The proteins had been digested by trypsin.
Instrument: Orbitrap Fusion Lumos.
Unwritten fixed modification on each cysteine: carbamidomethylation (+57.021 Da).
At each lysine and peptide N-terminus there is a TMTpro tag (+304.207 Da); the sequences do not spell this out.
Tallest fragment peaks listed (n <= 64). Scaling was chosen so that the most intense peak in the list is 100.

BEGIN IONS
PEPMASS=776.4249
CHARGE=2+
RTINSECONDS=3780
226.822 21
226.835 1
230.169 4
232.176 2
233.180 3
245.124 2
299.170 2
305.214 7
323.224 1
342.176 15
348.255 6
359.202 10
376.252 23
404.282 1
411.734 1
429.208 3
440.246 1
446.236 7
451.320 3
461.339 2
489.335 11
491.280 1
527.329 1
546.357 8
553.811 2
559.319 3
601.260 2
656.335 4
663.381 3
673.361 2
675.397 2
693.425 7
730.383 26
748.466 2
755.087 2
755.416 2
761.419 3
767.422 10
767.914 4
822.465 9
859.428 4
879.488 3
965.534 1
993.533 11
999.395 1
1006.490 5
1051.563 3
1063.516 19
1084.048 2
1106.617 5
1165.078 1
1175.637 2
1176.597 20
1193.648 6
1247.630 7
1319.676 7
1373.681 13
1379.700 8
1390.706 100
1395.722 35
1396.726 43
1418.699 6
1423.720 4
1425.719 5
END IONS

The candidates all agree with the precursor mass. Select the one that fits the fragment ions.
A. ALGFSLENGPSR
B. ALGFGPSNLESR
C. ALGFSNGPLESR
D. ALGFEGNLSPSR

Answer: D, ALGFEGNLSPSR.

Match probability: 99%
Explained peaks: 730.383 = y7 | 376.252 = b1 | 1176.597 = y11 | 1063.516 = y10 | 342.176 = y3-NH3 | 993.533 = b7 | 489.335 = b2 | 767.422 = precursor-H2O^2 | 359.202 = y3 | 822.465 = b5 | 546.357 = b3 | 305.214 = whole tag | 446.236 = y4 | 693.425 = b4 | 348.255 = a1 | 1193.648 = b9 | 1106.617 = b8 | 1006.490 = y9 | 767.914 = precursor-NH3^2 | 859.428 = y8 | 656.335 = y6-NH3 | 429.208 = y4-NH3 | 879.488 = b6 | 559.319 = y5 | 1175.637 = b9-H2O | 673.361 = y6 | 245.124 = y2-NH3 | 461.339 = a2 | 965.534 = a7